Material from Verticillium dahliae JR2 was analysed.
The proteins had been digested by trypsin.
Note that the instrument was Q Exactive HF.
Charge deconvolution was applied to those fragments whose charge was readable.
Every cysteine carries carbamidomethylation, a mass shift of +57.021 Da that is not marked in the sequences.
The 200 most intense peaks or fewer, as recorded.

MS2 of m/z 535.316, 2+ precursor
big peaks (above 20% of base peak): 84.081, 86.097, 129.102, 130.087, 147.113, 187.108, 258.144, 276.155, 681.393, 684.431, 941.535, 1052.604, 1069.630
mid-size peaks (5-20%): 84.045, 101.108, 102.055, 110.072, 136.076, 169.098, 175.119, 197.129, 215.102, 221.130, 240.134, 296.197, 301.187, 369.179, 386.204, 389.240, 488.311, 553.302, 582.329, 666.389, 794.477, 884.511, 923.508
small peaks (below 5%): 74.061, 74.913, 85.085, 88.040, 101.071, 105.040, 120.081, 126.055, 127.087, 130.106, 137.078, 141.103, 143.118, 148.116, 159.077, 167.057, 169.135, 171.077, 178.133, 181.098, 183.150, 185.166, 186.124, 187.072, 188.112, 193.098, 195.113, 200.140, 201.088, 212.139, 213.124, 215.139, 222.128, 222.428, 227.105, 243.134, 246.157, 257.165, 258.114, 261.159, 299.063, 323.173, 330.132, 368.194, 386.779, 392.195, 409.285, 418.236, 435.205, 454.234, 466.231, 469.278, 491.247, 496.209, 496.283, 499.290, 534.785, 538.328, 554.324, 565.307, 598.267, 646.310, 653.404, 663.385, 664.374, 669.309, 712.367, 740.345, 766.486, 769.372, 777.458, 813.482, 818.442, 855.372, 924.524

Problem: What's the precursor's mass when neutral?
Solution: From (m/z − 1.00728) × 2 we get 1068.617 Da.

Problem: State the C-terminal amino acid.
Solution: Lysine (K)

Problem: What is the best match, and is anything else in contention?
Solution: KGAEPVVIEK
P(correct): 99%

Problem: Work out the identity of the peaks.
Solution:
1069.630	prec
129.102	y1-H2O
84.081	imm K-NH3
147.113	y1
681.393	b7
941.535	y9
684.431	y6
258.144	y2-H2O
130.087	y1-NH3
276.155	y2
86.097	imm L/I
794.477	b8
389.240	y3
240.134	b3-NH3
386.204	b4
296.197	int PVV
582.329	b6
102.055	imm E
169.098	b2-NH3
84.045	imm E-H2O
101.108	a1
884.511	y8
488.311	y4
369.179	b4-NH3
197.129	int PV
664.374	b7-NH3
186.124	b2
653.404	a7
409.285	int PVVI
813.482	y7
766.486	a8
257.165	b3
368.194	b4-H2O
85.085	imm K-NH3 13C
538.328	int PVVIE
565.307	b6-NH3
777.458	b8-NH3
148.116	y1 13C
130.106	y1-H2O 13C
215.139	int IE-CO
169.135	int PV-CO
663.385	b7-H2O
201.088	int AE
227.105	int EP
466.231	b5-NH3
243.134	int IE

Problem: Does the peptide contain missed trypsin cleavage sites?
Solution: The number of missed sites is 1: after K1.

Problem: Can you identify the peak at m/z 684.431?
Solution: Ion y6 is the peak at m/z 684.431: the last 6 residues (PVVIEK), charge 1+.

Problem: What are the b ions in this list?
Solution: b2, b3, b4, b6, b7 and b8.

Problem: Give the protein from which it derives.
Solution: Methylcrotonoyl-CoA carboxylase subunit alpha (BJF96_g6294, A0A2J8FHI3), residues 568 to 577.